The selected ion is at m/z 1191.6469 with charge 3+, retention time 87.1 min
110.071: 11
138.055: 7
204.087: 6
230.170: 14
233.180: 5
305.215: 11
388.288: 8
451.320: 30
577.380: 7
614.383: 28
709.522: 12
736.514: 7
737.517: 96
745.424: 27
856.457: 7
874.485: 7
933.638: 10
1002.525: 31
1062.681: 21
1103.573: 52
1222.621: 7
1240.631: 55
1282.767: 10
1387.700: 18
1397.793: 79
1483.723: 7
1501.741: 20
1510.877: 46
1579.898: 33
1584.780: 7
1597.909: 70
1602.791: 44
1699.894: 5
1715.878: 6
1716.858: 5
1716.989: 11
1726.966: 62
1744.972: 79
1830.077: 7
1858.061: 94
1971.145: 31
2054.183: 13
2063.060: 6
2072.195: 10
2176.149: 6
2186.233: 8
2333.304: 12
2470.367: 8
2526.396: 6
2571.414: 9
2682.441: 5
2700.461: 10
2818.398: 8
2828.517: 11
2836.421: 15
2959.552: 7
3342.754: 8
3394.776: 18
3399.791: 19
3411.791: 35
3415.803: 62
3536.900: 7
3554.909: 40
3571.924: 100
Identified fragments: 110.071 is imm H | 305.215 is cleaved tag | 451.320 is y1+ | 614.383 is y2+ | 709.522 is a1+ | 737.517 is b1+ | 745.424 is y3+ | 856.457 is y4-NH3+ | 933.638 is b3+ | 1002.525 is y5+ | 1062.681 is b4+ | 1103.573 is y6+ | 1222.621 is y7-H2O+ | 1240.631 is y7+ | 1282.767 is b6+ | 1387.700 is y8+ | 1397.793 is b7+ | 1483.723 is y9-H2O+ | 1501.741 is y9+ | 1510.877 is b8+ | 1579.898 is b9-H2O+ | 1584.780 is y10-H2O+ | 1597.909 is b9+ | 1602.791 is y10+ | 1715.878 is y11+ | 1716.989 is a10+ | 1726.966 is b10-H2O+ | 1744.972 is b10+ | 1830.077 is a11+ | 1858.061 is b11+ | 1971.145 is b12+ | 2054.183 is b13-H2O+ | 2063.060 is y14+ | 2072.195 is b13+ | 2176.149 is y15+ | 2186.233 is b14+ | 2333.304 is b15+ | 2470.367 is b16+ | 2571.414 is b17+ | 2682.441 is b18-H2O+ | 2700.461 is b18+ | 2818.398 is y21-H2O+ | 2828.517 is b19+ | 2836.421 is y21+ | 2959.552 is b20+
Candidate: [+304.2071]-K[+304.2071]PVEGYDISFLITNFHTEQMYK[+304.2071], probability 99%
Error: -0.5 ppm; Bond coverage: 19 of 21; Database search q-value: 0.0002; Source protein: Actin-related protein 2/3 complex subunit 4 (Arpc4, A0ABK0LGG8); Order taken from the database: P2-V3, G5-Y6

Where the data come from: The specimen is from Rattus norvegicus. Sample details: material: hippocampus; time: young adult (8 weeks old at start); tmt mix: ethanol gavage and water gavage rats; fraction: 13. The peptides result from digestion with trypsin. What were the spectra measured on? Q Exactive HF.